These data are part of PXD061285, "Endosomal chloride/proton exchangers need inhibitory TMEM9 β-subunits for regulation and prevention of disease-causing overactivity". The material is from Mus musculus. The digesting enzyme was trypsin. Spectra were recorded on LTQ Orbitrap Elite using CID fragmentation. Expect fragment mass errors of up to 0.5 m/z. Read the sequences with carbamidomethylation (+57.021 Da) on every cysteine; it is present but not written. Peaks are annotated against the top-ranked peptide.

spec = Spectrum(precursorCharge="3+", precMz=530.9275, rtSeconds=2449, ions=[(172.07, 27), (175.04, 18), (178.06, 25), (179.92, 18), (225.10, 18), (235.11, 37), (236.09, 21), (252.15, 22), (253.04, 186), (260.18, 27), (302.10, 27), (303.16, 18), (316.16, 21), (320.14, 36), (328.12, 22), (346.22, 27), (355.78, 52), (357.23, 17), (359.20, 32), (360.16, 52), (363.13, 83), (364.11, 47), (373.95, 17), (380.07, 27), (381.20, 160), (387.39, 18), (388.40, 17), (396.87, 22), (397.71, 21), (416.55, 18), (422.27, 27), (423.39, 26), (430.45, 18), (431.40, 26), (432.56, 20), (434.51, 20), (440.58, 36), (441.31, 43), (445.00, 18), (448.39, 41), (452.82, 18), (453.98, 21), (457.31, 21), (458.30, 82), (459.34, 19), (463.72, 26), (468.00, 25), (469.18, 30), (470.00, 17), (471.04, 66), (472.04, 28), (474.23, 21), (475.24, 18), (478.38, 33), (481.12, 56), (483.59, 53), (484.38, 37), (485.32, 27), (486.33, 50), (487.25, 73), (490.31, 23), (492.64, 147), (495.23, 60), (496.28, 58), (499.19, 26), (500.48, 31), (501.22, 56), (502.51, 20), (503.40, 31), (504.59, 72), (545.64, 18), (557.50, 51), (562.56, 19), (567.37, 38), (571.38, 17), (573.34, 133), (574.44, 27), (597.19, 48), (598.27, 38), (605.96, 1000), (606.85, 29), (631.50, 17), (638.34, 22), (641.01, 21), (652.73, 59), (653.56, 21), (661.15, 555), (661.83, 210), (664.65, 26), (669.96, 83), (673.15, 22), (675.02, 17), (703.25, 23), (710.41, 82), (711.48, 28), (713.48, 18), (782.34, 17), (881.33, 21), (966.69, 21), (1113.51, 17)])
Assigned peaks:
359.20	y3
458.30	y4
573.34	y5
710.41	y6
448.39	y8 2+
605.96	y11 2+
669.96	y12 2+
492.64	y13 3+
253.04	b2
381.20	b3
881.33	b8
567.37	b10 2+
661.83	y12-NH3 2+
235.11	b2-H2O
363.13	b3-H2O
459.34	y4 M+1
574.44	y5 M+1
711.48	y6 M+1
Putative peptide: DHQPFANAHDVLAR
Match probability: 0.99
Molecular formula: C69H103N23O21; Matched intensity: 45%; Cleavages seen: 8 of 13; From protein: Transmembrane protein 9B (Tmem9b, Q9JJR8); Location: 149-162; Protein's organism: Mus musculus; Observed mass: 1589.761 Da; Termini: one end was not made by the enzyme; Residues whose order the peaks leave open: P4-A6, N7-A8, L12-R14